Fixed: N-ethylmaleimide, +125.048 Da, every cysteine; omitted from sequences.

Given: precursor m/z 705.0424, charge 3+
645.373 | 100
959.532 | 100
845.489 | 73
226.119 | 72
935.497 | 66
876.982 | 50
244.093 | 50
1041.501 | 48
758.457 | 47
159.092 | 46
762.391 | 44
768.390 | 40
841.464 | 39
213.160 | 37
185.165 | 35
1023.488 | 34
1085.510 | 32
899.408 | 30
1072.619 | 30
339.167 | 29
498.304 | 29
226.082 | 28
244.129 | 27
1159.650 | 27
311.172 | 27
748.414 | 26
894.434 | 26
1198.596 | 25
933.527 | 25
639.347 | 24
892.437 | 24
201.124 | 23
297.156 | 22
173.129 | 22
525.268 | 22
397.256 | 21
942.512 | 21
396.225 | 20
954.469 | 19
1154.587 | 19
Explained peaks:
159.09	immonium W
173.13	internal SL-CO
201.12	internal SL
226.12	b2-H2O
244.13	b2
297.16	internal PQA
311.17	b6-H2O++
396.23	internal PQAV
397.26	y3
498.30	y4
525.27	internal PQAVE
639.35	b6
645.37	y5
758.46	y6
768.39	b7
845.49	y7
935.50	y16++
942.51	y8-NH3
954.47	b8
959.53	y8
1023.49	b9-H2O
1041.50	b9
1072.62	y9
1154.59	b10
1159.65	y10
Candidates, best first:
1. DKPQAVEWSLNSIFTHLK: high
Calculated monoisotopic mass: 2112.1004 Da | Intensity explained: 66% | Cleavages seen: 11 of 17 | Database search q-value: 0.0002 | Protein: RE73310p (CG30493;CG30496;l(2)08492, Q7JRC9) | Protein positions: 133-150 | Order not shown by the fragments: D1-K2, P3-V6, H16-K18

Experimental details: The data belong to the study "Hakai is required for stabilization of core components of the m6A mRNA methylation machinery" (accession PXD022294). The sample was obtained from Drosophila melanogaster. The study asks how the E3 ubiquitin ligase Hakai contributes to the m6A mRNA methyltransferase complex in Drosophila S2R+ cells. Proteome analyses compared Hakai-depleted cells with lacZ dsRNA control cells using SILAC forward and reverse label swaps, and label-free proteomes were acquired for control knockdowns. The protein sample was treated with trypsin for digestion. Fragmentation by HCD; spectra measured on Q Exactive Plus.